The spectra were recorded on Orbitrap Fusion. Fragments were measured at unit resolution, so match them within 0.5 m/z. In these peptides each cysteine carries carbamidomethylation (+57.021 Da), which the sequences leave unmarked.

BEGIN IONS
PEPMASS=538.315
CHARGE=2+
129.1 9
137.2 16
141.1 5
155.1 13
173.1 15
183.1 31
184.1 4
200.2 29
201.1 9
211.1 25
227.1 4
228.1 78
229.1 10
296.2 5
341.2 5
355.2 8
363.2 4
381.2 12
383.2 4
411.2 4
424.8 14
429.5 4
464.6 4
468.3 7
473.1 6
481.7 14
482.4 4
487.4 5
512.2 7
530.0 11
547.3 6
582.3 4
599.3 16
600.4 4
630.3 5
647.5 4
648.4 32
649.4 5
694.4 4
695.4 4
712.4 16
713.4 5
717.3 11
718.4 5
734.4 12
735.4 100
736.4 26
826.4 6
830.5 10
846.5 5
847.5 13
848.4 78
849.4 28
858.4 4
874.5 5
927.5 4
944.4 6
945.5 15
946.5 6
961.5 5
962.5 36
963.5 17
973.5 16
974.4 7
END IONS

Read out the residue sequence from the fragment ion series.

A precursor at m/z 538.315 with charge 2+ means a neutral mass of 1074.615 Da.

Start at 19.018 (water plus a proton) and follow the y series from the C-terminus:
y ion 155.1: +136.1 = a gap of unknown composition
y ion 381.2: +226.1 = perhaps E + P, or L/I + L/I (order unknown)
y ion 547.3: +166.1 = a gap of unknown composition
y ion 648.4: +101.1 = T
y ion 735.4: +87.0 = S
y ion 848.4: +113.0 = L/I
y ion 962.5: +114.1 = N
Between the last y ion and the whole peptide (MH+): 113.1 = L/I

For the b series, read from the N-terminus and start from a proton (1.007):
b2 228.1: +227.1 = perhaps A + R, or K/Q + V, or L/I + N (order unknown)
b3 341.2: +113.1 = L/I
b ion 695.4: +354.2 = a gap of unknown composition
Remaining mass between the last b ion and MH+ - H2O: 362.2 = a gap of unknown composition

That gives LNLST[166.1 Da][226.1 Da][136.1 Da]; these steps do not settle the rest. Read L as L or I.

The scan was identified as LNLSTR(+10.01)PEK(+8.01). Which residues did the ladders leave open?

The gap of 166.1 is R(+10.01), calculated 166.109.
The gap of 226.1 is PE, calculated 226.095.
The gap of 136.1 is K(+8.01), calculated 136.109.
Calculated mass 1074.615 Da; observed 1074.615 Da.

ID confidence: secure
Peak assignments: 137.2 (y1-18), 155.1 (y1), 200.2 (a2), 211.1 (b2-17), 228.1 (b2), 341.2 (b3), 363.2 (y3-18), 381.2 (y3), 411.2 (b4-17), 424.8 (y7(2+)), 481.7 (y8(2+)), 512.2 (b5-17), 547.3 (y4), 630.3 (y5-18), 648.4 (y5), 649.4 (y5 iso1), 695.4 (b6), 717.3 (y6-18), 735.4 (y6), 736.4 (y6 iso1), 830.5 (y7-18), 848.4 (y7), 849.4 (y7 iso1), 944.4 (y8-18), 945.5 (y8-17), 946.5 (y8-17 iso1), 962.5 (y8), 963.5 (y8 iso1)